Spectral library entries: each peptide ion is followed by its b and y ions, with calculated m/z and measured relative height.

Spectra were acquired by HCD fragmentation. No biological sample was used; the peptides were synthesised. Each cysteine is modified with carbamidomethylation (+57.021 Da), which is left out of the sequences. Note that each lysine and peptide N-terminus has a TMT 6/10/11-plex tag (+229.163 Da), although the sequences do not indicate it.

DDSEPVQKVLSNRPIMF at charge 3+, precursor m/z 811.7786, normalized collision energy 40
x:345.197 | I:540 | assignment:b1
x:460.224 | I:740 | assignment:b2
x:547.256 | I:310 | assignment:b3
x:663.365 | I:330 | assignment:y5
x:676.299 | I:1000 | assignment:b4
x:679.372 | I:470 | assignment:b8^2
x:717.429 | I:50 | assignment:y10^2
x:728.906 | I:270 | assignment:b9^2
x:773.352 | I:180 | assignment:b5
x:777.408 | I:120 | assignment:y6
x:785.448 | I:180 | assignment:b10^2
x:828.964 | I:130 | assignment:b11^2
x:864.440 | I:220 | assignment:y7
x:872.420 | I:140 | assignment:b6
x:879.518 | I:160 | assignment:y13^2
x:885.986 | I:300 | assignment:b12^2
x:977.524 | I:250 | assignment:y8
x:987.556 | I:50 | assignment:y15^2
x:1000.478 | I:110 | assignment:b7
x:1076.592 | I:190 | assignment:y9

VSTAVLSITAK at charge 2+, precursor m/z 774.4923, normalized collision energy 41
x:329.239 | I:650 | assignment:b1
x:376.276 | I:650 | assignment:y1
x:416.271 | I:330 | assignment:b2
x:447.313 | I:400 | assignment:y2
x:516.337 | I:30 | assignment:y8^2
x:517.318 | I:490 | assignment:b3
x:548.361 | I:490 | assignment:y3
x:588.355 | I:1000 | assignment:b4
x:661.445 | I:170 | assignment:y4
x:687.424 | I:830 | assignment:b5
x:748.477 | I:360 | assignment:y5
x:800.508 | I:390 | assignment:b6
x:861.561 | I:260 | assignment:y6
x:887.540 | I:320 | assignment:b7
x:960.629 | I:100 | assignment:y7
x:1000.624 | I:30 | assignment:b8
x:1031.666 | I:70 | assignment:y8
x:1101.672 | I:50 | assignment:b9
x:1132.714 | I:50 | assignment:y9
x:1219.746 | I:100 | assignment:y10

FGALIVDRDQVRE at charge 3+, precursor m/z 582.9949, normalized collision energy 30
x:401.712 | I:1000 | assignment:y6^2
x:608.848 | I:1000 | assignment:b9^2
x:618.381 | I:500 | assignment:b4

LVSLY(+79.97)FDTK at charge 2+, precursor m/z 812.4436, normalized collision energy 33
x:343.254 | I:790 | assignment:b1
x:376.276 | I:430 | assignment:y1
x:442.323 | I:720 | assignment:b2
x:477.323 | I:1000 | assignment:y2
x:529.355 | I:240 | assignment:b3
x:592.350 | I:80 | assignment:y3
x:642.439 | I:150 | assignment:b4
x:739.419 | I:100 | assignment:y4
x:885.468 | I:90 | assignment:b5
x:982.448 | I:110 | assignment:y5
x:1032.537 | I:40 | assignment:b6
x:1095.532 | I:90 | assignment:y6
x:1147.564 | I:300 | assignment:b7
x:1182.565 | I:340 | assignment:y7
x:1248.611 | I:30 | assignment:b8
x:1281.633 | I:120 | assignment:y8

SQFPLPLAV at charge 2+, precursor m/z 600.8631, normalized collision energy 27
x:118.086 | I:20 | assignment:y1
x:189.123 | I:120 | assignment:y2
x:302.207 | I:10 | assignment:y3
x:399.260 | I:340 | assignment:y4
x:445.261 | I:20 | assignment:b2
x:592.329 | I:170 | assignment:b3
x:609.397 | I:20 | assignment:y6
x:689.382 | I:20 | assignment:b4
x:802.466 | I:1000 | assignment:b5
x:1012.603 | I:100 | assignment:b7
x:1083.640 | I:10 | assignment:b8

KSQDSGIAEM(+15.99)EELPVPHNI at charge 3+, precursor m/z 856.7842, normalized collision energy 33
x:246.145 | I:30 | assignment:y2
x:294.218 | I:10 | assignment:b1^2
x:383.204 | I:180 | assignment:y3
x:401.763 | I:20 | assignment:b3^2
x:459.276 | I:320 | assignment:b4^2
x:480.257 | I:1000 | assignment:y4
x:502.792 | I:50 | assignment:b5^2
x:531.303 | I:160 | assignment:b6^2
x:579.325 | I:30 | assignment:y5
x:587.428 | I:40 | assignment:b1
x:587.845 | I:290 | assignment:b7^2
x:623.364 | I:280 | assignment:b8^2
x:676.378 | I:190 | assignment:y6
x:687.885 | I:420 | assignment:b9^2
x:761.403 | I:160 | assignment:b10^2
x:789.462 | I:50 | assignment:y7
x:825.924 | I:290 | assignment:b11^2
x:890.445 | I:910 | assignment:b12^2
x:917.546 | I:90 | assignment:b4
x:946.987 | I:750 | assignment:b13^2
x:995.514 | I:70 | assignment:b14^2
x:1004.578 | I:20 | assignment:b5
x:1045.048 | I:220 | assignment:b15^2
x:1061.599 | I:30 | assignment:b6
x:1174.683 | I:70 | assignment:b7
x:1245.720 | I:50 | assignment:b8
x:1374.763 | I:40 | assignment:b9

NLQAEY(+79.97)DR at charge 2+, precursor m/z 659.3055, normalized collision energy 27
x:175.119 | I:1000 | assignment:y1
x:290.146 | I:30 | assignment:y2
x:344.213 | I:300 | assignment:b1
x:457.297 | I:260 | assignment:b2
x:533.176 | I:300 | assignment:y3
x:585.356 | I:340 | assignment:b3
x:656.393 | I:170 | assignment:b4
x:662.218 | I:60 | assignment:y4
x:733.255 | I:220 | assignment:y5
x:785.435 | I:290 | assignment:b5
x:861.314 | I:40 | assignment:y6
x:974.398 | I:140 | assignment:y7
x:1028.465 | I:50 | assignment:b6
x:1143.492 | I:490 | assignment:b7

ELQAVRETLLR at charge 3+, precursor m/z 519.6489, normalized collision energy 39
x:175.119 | I:1000 | assignment:y1
x:288.203 | I:70 | assignment:y2
x:359.213 | I:250 | assignment:b1
x:394.243 | I:30 | assignment:y6^2
x:401.287 | I:70 | assignment:y3
x:443.777 | I:30 | assignment:y7^2
x:463.785 | I:130 | assignment:b6^2
x:472.297 | I:310 | assignment:b2
x:479.296 | I:40 | assignment:y8^2
x:502.335 | I:210 | assignment:y4
x:528.306 | I:80 | assignment:b7^2
x:543.325 | I:50 | assignment:y9^2
x:578.830 | I:460 | assignment:b8^2
x:599.867 | I:340 | assignment:y10^2
x:600.355 | I:540 | assignment:b3
x:631.377 | I:270 | assignment:y5
x:635.372 | I:530 | assignment:b9^2
x:671.393 | I:340 | assignment:b4
x:691.914 | I:320 | assignment:b10^2
x:770.461 | I:310 | assignment:b5
x:787.478 | I:20 | assignment:y6